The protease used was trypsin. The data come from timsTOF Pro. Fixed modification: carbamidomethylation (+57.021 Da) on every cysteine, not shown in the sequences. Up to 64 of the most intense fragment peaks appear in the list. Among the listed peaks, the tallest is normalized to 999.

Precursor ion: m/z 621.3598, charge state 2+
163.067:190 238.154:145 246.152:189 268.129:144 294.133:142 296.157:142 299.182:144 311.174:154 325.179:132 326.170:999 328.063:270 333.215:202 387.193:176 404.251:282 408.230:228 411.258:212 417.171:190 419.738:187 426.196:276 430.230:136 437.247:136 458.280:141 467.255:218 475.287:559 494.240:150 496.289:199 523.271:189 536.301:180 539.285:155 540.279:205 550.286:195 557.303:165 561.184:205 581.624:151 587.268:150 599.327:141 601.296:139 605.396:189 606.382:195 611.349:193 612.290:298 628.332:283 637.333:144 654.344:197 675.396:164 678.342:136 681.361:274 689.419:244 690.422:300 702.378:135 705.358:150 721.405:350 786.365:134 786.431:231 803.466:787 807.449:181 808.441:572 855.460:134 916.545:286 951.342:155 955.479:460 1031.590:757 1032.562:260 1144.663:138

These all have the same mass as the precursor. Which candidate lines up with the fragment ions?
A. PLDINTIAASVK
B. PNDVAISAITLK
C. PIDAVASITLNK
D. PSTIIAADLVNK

Answer: A
The b and y ion matches total 10 for A, 2 for B, 7 for C and 1 for D.

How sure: almost certain, 99%
Peak identities:
326.170 → b3
333.215 → y3
404.251 → y4
475.287 → y5
654.344 → b6
689.419 → y7
786.431 → y8-NH3
803.466 → y8
916.545 → y9
1031.590 → y10
1144.663 → y11